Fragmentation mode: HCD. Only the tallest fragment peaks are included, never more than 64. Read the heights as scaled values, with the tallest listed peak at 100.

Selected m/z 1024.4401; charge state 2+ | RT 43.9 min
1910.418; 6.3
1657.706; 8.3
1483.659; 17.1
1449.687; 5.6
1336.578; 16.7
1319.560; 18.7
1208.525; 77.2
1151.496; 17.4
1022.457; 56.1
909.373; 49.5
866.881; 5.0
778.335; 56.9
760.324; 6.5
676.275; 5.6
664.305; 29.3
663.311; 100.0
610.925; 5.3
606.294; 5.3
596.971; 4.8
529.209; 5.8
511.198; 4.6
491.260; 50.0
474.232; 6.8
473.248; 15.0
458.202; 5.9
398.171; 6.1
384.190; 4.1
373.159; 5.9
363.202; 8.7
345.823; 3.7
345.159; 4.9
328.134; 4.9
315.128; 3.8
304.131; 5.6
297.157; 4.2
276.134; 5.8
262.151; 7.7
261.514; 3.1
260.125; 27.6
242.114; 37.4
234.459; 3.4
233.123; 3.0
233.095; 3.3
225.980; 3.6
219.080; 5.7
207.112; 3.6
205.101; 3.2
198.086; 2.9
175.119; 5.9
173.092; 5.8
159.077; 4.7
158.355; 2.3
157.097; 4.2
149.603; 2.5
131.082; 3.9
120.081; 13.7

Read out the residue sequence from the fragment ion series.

Given a precursor m/z of 1024.4401 and a charge of 2+, the neutral mass equals 2046.866 Da.

Take water plus a proton (19.018) as the start and read the y series from the C-terminus:
y1 175.119: +156.101 = R
y2 262.151: +87.032 = S
y3 363.202: +101.051 = T
y4 491.260: +128.058 = Q
y5 606.294: +115.034 = D
y6 663.311: +57.017 = G
y7 778.335: +115.024 = D
y8 909.373: +131.038 = M
y9 1022.457: +113.084 = L/I
y10 1151.496: +129.039 = E
y11 1208.525: +57.029 = G
y12 1336.578: +128.053 = Q
y13 1483.659: +147.081 = F
y15 1657.706: +174.047 = a gap consistent with S + S
Delta (MH+ - last y): 390.17 = residues not identified by this step

b series, read from the N-terminus, beginning at a proton (1.007):
b2 159.077: +158.070 = a gap that could be A + S, or G + T
b3 260.125: +101.048 = T

Across the two ladders, b 260.125 to the complement of y 1657.706: 131.05 = M

These singly charged ions give only part of the sequence: {158.070}TM{174.047}FQGELMDGDQTSR. L is written for L/I.

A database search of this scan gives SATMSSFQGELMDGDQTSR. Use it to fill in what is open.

The gap of 158.070 is SA, calculated 158.069.
The gap of 174.047 is SS, calculated 174.064.
Whole peptide: calculated 2046.862 Da, measured 2046.866.

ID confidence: 99%
Fragment matches: 663.311 (y6), 1208.525 (y11), 778.335 (y7), 1022.457 (y9), 491.260 (y4), 909.373 (y8), 242.114 (b3-18), 260.125 (b3), 1319.560 (y12-17), 1151.496 (y10), 1483.659 (y13), 1336.578 (y12), 473.248 (y4-18), 120.081 (F immonium), 363.202 (y3), 1657.706 (y15), 262.151 (y2), 474.232 (y4-17), 760.324 (y7-18), 373.159 (b4-18), 175.119 (y1), 276.134 (internal-FQ), 173.092 (internal-AT), 219.080 (internal-MS), 304.131 (internal-ATM), 606.294 (y5), 159.077 (b2), 131.082 (a2), 315.128 (internal-QGE), 233.095 (internal-TM), 205.101 (internal-TM-28)